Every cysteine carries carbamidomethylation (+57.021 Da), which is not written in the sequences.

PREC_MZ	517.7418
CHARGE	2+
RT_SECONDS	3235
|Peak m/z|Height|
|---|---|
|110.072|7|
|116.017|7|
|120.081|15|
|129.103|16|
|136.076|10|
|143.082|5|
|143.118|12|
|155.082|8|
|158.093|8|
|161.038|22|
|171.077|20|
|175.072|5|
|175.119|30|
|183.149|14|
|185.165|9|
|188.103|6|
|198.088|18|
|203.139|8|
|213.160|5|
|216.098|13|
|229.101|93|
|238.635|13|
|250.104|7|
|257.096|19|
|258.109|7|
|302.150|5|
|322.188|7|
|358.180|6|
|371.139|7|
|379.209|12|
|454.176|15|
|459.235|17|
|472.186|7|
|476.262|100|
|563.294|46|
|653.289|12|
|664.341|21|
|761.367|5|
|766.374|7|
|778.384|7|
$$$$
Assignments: no ion series assigned
Proposed sequence: no reliable match

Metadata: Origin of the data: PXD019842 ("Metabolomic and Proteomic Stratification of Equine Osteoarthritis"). Sample organism: Equus caballus. Recorded for this sample: material: synovial fluid; extract: ProteoMiner depleted. Protein cleavage by trypsin. Mass spectrometer: Q Exactive.